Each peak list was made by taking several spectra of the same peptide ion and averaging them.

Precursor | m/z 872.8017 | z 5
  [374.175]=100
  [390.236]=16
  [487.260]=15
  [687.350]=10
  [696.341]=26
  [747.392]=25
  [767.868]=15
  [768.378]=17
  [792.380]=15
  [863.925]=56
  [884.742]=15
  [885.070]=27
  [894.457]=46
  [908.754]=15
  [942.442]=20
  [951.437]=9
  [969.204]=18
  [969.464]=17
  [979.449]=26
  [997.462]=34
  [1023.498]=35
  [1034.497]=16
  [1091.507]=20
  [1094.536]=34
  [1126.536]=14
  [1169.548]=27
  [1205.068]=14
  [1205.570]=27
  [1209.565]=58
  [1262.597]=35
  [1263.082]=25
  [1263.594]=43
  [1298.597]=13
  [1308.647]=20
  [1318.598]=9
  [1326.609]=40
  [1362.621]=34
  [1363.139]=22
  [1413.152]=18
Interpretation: LMEIAQQQHAQQQTAGADASAN[+0.9840]N[+0.9840]AKDDDVVDAEFEEVKDK (confidence 0.75)
Explained peaks: 374.175 (b3), 1209.565 (y10), 894.457 (y7), 1023.498 (y8), 1094.536 (y9), 1205.570 (b23^2 iso1), 747.392 (y6), 1308.647 (y11), 1091.507 (y19^2), 768.378 (b13^2 iso1), 390.236 (y3), 487.260 (b4), 767.868 (b13^2), 1205.068 (b23^2), 1318.598 (y25-H2O^2)

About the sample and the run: The sample was obtained from Escherichia coli. Acquired with HCD fragmentation.